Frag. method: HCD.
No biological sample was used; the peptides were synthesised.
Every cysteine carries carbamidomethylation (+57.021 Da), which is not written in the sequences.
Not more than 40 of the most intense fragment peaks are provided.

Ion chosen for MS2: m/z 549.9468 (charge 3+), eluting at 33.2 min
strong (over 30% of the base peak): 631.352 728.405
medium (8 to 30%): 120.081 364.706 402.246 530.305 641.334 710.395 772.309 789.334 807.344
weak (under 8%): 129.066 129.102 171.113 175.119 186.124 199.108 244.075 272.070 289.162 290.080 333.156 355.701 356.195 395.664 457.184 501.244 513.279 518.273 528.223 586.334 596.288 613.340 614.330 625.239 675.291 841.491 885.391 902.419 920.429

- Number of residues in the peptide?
  Length: 14 residues.

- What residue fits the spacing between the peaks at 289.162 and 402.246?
  A gap of 113.084 fits leucine or isoleucine (L/I), residue mass 113.084.

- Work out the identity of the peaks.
  y1 +R = 175.12, y2 +N = 289.16, y3 +L = 402.25, y4 +Q = 530.31, y5 +T = 631.35, y6 +P = 728.41, y6++ = 364.71, y7 +L = 841.49, b2 +EC = 290.08, b7 = 807.34, b8 +L = 920.43, y4-NH3 = 513.28, y5-H2O = 613.34, y5-NH3 = 614.33, y6-H2O = 710.40, y6-H2O++ = 355.70, y6-NH3++ = 356.20, b2-H2O = 272.07, b4-H2O = 457.18, b5-H2O = 528.22, b6-H2O = 675.29, b7-H2O = 789.33, b7-NH3++ = 395.66, b8-H2O = 902.42, int(PT-CO) = 171.11, int(GK) = 186.12, int(PT) = 199.11, int(AFN) = 333.16, imm. F = 120.08

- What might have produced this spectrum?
  ECGKAFNLPTQLNR (prob. 99%)

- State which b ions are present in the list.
  b2, b7 and b8.